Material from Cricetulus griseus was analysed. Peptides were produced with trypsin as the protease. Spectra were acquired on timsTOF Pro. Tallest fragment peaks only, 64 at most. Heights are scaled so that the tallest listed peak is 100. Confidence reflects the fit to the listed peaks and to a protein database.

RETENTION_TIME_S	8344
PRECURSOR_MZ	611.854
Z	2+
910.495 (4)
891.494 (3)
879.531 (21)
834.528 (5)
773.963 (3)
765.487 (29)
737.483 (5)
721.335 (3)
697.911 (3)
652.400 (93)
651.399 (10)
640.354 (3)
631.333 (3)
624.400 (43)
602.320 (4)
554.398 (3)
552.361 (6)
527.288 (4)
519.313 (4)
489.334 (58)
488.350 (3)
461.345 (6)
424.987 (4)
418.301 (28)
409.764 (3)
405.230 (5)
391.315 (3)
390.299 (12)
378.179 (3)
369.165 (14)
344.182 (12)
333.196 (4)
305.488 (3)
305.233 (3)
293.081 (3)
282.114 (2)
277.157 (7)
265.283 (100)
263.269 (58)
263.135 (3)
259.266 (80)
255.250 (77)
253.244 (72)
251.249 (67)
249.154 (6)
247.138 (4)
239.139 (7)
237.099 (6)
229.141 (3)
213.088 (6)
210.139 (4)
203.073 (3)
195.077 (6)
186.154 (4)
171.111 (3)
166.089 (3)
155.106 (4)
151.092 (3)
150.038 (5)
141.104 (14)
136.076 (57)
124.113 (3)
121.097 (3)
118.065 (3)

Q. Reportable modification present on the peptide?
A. Yes, it is modified: a TMTpro tag on the N-terminus.

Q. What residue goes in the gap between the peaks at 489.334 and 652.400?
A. With a residue mass of 163.063, tyrosine (Y) matches the gap of 163.066.

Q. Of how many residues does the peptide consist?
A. The peptide has 8 residues.

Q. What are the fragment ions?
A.
344.182: y3 +PDL
418.301: b1 +(+304.21)-L
489.334: b2 +A
652.400: b3 +Y
765.487: b4 +I
879.531: b5 +N
390.299: a1
461.345: a2
624.400: a3
136.076: imm. Y

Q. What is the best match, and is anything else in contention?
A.
#1 (+304.21)-LAYINPDL: fairly high, 90%

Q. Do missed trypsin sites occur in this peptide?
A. It has none.

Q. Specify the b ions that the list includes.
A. b1, b2, b3, b4 and b5.

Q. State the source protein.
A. Stress-induced-phosphoprotein 1 (STIP1, O54981), residues 352 to 359; the same sequence is also encoded elsewhere (other genes: 1).

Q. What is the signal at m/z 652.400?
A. The signal at m/z 652.400 corresponds to b3, namely the first 3 residues (LAY), charge 1+.